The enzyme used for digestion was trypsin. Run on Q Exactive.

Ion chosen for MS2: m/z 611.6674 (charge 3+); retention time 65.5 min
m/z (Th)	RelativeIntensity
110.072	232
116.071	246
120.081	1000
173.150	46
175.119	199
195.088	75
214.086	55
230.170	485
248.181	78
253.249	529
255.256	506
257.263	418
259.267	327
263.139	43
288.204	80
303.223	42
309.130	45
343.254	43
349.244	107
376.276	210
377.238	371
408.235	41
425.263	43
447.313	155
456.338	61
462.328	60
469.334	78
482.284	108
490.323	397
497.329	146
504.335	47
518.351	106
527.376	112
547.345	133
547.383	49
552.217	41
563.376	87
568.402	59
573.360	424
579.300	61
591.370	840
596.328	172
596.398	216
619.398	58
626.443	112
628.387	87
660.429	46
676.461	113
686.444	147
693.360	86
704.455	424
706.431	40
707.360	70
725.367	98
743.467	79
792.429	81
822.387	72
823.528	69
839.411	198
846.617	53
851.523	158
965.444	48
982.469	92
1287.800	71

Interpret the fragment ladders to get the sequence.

The precursor sits at m/z 611.6674 with charge 3+, so the neutral mass is 1831.980 Da.

Series: y; read from: C-terminus; start: water plus a proton (19.018):
y1 175.119: +156.101 = R
y2 288.204: +113.085 = L/I
y3 425.263: +137.059 = H
y4 482.284: +57.021 = G
y5 596.328: +114.044 = N
y6 725.367: +129.039 = E
y7 839.411: +114.044 = N
y8 982.469: +143.058 = E(+14.02)
Last y -> MH+ (whole peptide): 850.52 = residues left unassigned

Start at 1.007 (a proton) and follow the b series from the N-terminus:
b1 377.238: +376.231 = F with the terminal +229.16
b2 490.323: +113.085 = L/I
b3 591.370: +101.047 = T
b4 704.455: +113.085 = L/I
b5 851.523: +147.068 = F

Result: [+229.1629]-FLTLFE[+14.0157]NENGHIR, 1831.978 Da (calculated). Caveat: nothing in these steps tells L from I.

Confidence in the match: 90%
Identified fragments: 110.072 immonium H | 120.081 immonium F | 175.119 y1 | 195.088 internal GH | 230.170 whole tag | 288.204 y2 | 309.130 internal NGH | 349.244 a1 | 377.238 b1 | 408.235 y3-NH3 | 425.263 y3 | 462.328 a2 | 482.284 y4 | 490.323 b2 | 563.376 a3 | 573.360 b3-H2O | 579.300 y5-NH3 | 591.370 b3 | 596.328 y5 | 676.461 a4 | 686.444 b4-H2O | 704.455 b4 | 707.360 y6-H2O | 725.367 y6 | 822.387 y7-NH3 | 823.528 a5 | 839.411 y7 | 851.523 b5 | 965.444 y8-NH3 | 982.469 y8